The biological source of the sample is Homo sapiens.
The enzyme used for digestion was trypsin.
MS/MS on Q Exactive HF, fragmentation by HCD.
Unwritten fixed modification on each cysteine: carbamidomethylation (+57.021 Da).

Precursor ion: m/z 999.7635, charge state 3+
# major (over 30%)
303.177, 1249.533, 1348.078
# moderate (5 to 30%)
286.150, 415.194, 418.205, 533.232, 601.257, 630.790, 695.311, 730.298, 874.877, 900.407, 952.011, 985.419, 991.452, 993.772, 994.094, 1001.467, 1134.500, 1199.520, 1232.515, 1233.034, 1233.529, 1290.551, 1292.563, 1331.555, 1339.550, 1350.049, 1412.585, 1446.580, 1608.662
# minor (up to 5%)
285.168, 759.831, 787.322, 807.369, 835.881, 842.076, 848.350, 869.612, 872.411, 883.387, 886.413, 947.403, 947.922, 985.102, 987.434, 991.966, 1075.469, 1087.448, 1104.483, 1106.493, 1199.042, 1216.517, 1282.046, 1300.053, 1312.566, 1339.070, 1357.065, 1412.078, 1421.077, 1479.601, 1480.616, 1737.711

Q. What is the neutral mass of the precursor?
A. Multiplying (m/z − 1.00728) by 3 gives a neutral mass of 2996.269 Da.

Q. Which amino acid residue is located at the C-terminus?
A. Arginine, R.

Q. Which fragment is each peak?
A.
| m/z | ion |
|---|---|
| 303.177 | y2+ +QR |
| 418.205 | y3+ +D |
| 533.232 | y4+ +D |
| 848.350 | y6+ +WE |
| 1104.483 | y8+ +QQ |
| 630.790 | y9++ +R |
| 695.311 | y10++ +E |
| 759.831 | y11++ +E |
| 874.877 | y13++ +TE |
| 1421.077 | y23++ |
| 286.150 | b2+ +RE |
| 415.194 | b3+ +E |
| 601.257 | b5+ +GE |
| 730.298 | b6+ +E |
| 787.322 | b7+ +G |
| 900.407 | b8+ +I |
| 987.434 | b9+ +S |
| 1134.500 | b10+ +F |
| 1249.533 | b11+ +D |
| 1608.662 | b14+ +TEE |
| 1737.711 | b15+ +E |
| 947.403 | b16++ +R |
| 1075.469 | b18++ +QQ |
| 1233.034 | b20++ +WE |
| 1290.551 | b21++ +D |
| 1412.078 | b23++ +DQ |
| 285.168 | y2-H2O+ |
| 1087.448 | y8-NH3+ |
| 1412.585 | y23-NH3++ |
| 883.387 | b8-NH3+ |
| 1232.515 | b11-NH3+ |
| 1339.550 | b22-NH3++ |
| 872.411 | a8+ |
| 994.094 | precursor-NH3+++ |
| 1233.529 | b20++ 13C |

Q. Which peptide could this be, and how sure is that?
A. REEGEEGISFDTEEERQQWEDDQR
P(correct): 99%

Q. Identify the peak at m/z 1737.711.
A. That peak, m/z 1737.711, is b15+: the first 15 residues (REEGEEGISFDTEEE), charge 1+.